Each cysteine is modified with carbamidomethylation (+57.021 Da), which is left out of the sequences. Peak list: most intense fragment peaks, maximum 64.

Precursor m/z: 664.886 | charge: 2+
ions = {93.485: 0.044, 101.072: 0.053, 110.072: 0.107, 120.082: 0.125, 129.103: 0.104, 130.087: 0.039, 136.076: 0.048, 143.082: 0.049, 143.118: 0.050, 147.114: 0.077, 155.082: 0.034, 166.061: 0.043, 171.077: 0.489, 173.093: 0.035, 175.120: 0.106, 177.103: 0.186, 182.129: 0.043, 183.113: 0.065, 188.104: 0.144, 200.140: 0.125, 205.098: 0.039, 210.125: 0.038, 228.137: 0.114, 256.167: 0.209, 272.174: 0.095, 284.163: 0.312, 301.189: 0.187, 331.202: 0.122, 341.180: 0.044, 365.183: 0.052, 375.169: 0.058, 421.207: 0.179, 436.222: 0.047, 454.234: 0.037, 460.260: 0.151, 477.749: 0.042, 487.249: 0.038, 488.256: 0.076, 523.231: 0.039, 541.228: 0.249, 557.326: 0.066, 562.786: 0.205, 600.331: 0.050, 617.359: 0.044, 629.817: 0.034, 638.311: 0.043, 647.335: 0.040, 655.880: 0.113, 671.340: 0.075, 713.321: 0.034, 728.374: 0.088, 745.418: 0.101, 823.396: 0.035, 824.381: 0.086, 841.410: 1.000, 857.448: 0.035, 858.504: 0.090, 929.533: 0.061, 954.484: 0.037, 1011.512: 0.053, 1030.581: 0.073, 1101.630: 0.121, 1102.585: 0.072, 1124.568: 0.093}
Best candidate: INATEVLKQQGK
P(correct): 0.90
PTMs: none | Matched intensity: 16% | Protein: Isoform 2 of Roquin-2 (RC3H2, Q9HBD1-2) | Protein positions: 450-461 | Species: Homo sapiens
Fragment annotation:
- 460.260: y4
- 200.140: a2
- 1101.630: y10
- 228.137: b2
- 655.880: parent-H2O++
- 129.103: y1-H2O
- 147.114: y1
- 1030.581: y9
- 929.533: y8
- 101.072: Imm-Q
- 130.087: y1-NH3
- 210.125: b2-H2O

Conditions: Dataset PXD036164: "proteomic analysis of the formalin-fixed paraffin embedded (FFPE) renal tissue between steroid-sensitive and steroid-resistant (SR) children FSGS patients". The sample originates from Homo sapiens. Experimental condition: material: kidney biopsy, formalin-fixed paraffin-embedded; clinical group: focal segmental glomerulosclerosis (children). Protease used: trypsin. Fragmentation was carried out by HCD, with Q Exactive HF as the instrument.